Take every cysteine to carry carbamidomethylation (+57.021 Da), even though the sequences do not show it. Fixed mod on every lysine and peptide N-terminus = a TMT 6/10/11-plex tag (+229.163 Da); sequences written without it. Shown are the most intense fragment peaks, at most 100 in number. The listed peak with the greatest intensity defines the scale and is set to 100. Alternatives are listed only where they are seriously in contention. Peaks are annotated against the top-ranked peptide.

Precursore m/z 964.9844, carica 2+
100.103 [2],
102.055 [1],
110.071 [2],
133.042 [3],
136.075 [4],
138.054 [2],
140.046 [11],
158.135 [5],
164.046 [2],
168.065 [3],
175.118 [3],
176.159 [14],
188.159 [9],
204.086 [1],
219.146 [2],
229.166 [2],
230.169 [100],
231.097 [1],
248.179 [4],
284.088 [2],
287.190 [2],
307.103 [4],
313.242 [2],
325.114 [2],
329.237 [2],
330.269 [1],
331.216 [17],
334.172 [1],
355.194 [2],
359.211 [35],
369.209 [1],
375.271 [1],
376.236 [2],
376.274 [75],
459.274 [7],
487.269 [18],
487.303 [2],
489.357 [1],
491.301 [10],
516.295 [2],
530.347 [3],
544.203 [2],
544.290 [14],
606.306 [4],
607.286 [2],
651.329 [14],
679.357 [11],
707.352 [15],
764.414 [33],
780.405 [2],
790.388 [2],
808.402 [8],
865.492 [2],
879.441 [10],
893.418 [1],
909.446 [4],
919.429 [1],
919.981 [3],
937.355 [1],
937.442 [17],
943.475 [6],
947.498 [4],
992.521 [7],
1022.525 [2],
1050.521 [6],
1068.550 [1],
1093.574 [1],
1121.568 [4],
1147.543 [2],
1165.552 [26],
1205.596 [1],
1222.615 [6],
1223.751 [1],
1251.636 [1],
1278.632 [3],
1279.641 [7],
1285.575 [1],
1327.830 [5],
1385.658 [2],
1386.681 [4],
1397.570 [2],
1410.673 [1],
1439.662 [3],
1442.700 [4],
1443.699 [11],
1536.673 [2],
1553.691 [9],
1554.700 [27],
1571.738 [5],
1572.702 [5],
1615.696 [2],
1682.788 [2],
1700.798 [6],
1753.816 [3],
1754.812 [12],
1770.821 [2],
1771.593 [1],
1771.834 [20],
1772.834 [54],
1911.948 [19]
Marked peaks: 102.055 is immonium E, 133.042 is immonium C(cam), 136.075 is immonium Y, 230.169 is intact tag, 231.097 is int TE, 331.216 is a1, 359.211 is b1, 376.274 is y1, 459.274 is a2, 487.269 is b2, 491.301 is y2, 516.295 is a3, 544.290 is b3, 651.329 is y3, 679.357 is a4, 707.352 is b4, 764.414 is y4, 780.405 is a5, 790.388 is b5-H2O, 808.402 is b5, 879.441 is y5, 909.446 is a6, 919.429 is b6-H2O, 937.442 is b6, 992.521 is y6, 1022.525 is a7, 1050.521 is b7, 1121.568 is y7, 1147.543 is b8-H2O, 1165.552 is b8, 1205.596 is y8-NH3, 1222.615 is y8, 1278.632 is b9, 1442.700 is y10, 1536.673 is b11-NH3, 1553.691 is b11
Top hit: EQGYTELDLCDK
Assignment confidence: very high
Modified residues: only the fixed ones
Chemical formula: C77[13C]8H135N17[15N]2O29S
Mass error: -3.1 ppm
Explained intensity: 60%
Protein: Disease resistance R13L4/SHOC-2-like LRR domain-containing protein (NEMVEDRAFT_v1g173264, A7SQP8)
Precursor neutral mass: 1927.954 Da
Stretches of unproven order: none

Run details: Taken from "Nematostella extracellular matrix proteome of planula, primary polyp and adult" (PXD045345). The sample under study is from Nematostella vectensis. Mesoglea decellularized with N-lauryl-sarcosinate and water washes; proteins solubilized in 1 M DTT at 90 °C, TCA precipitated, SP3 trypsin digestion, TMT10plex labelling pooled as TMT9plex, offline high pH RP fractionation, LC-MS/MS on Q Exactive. Experimental condition: material: decellularized mesoglea (extracellular matrix). The digest was prepared with trypsin. These spectra were measured on Q Exactive.